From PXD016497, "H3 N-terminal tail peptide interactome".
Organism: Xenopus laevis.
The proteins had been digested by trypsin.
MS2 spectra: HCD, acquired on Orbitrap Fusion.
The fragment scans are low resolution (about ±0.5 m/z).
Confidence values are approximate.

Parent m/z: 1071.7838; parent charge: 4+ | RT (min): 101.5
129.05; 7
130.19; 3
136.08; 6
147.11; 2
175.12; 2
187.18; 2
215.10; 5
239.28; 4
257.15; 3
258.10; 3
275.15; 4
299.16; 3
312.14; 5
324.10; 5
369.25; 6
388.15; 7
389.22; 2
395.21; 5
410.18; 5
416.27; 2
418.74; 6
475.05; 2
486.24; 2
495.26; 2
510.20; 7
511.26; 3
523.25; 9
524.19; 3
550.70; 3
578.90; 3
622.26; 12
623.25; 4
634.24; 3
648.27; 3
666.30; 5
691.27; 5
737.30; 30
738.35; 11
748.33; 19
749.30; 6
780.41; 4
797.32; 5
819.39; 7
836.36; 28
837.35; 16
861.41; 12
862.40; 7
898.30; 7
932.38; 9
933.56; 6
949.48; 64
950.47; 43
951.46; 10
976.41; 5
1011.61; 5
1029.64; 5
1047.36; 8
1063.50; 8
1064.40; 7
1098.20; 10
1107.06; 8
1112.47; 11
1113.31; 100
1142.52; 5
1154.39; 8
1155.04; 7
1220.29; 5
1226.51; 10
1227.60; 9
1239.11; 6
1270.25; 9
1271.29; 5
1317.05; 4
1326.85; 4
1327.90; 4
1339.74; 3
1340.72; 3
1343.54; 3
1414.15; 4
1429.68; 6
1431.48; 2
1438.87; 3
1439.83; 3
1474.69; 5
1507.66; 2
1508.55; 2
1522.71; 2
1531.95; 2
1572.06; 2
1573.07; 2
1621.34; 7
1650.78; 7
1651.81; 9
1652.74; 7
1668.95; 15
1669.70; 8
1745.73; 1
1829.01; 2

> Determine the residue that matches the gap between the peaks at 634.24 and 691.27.
Measured gap 57.03 versus residue mass 57.02: a match to glycine (G).

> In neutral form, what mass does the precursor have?
Evaluating 4 × (m/z − 1.00728) gives 4283.106 Da.

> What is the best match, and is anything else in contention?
{"HSNALVDVLPPEADSSITMLTADQKPDVLYSDIGGMDIQK": "99%"}

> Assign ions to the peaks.
y1-18 (129.05); immonium Y (136.08); y1 (147.11); y2-18 (257.15); y2 (275.15); b7(2+) (369.25); y3 (388.15); y3+i (389.22); b4 (410.18); b8(2+) (418.74); a5 (495.26); b5 (523.25); b5+i (524.19); b6 (622.26); b6+i (623.25); y5 (634.24); y6 (691.27); b7 (737.30); b7+i (738.35); y7 (748.33); y7+i (749.30); b8-17 (819.39); b8 (836.36); b8+i (837.35); y8 (861.41); y8+i (862.40); b9-17 (932.38); b9-17+i (933.56); b9 (949.48); b9+i (950.47); y9 (976.41); y18(2+) (1011.61); y19(2+) (1047.36); y10 (1063.50); y31(3+) (1112.47); y11 (1226.51); y11+i (1227.60); y23(2+) (1270.25); y24(2+) (1326.85); y12 (1339.74); y12+i (1340.72); b13 (1343.54); y15 (1650.78)

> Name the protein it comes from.
26S proteasome regulatory subunit 6B (psmc4.L, Q6PAD3), residues 137 to 176.

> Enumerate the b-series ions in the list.
b4, b5, b6, b7, b8, b9 and b13.

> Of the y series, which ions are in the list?
y1, y2, y3, y5, y6, y7, y8, y9, y10, y11, y12, y15, y18, y19, y23, y24 and y31.

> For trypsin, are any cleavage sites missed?
There are none.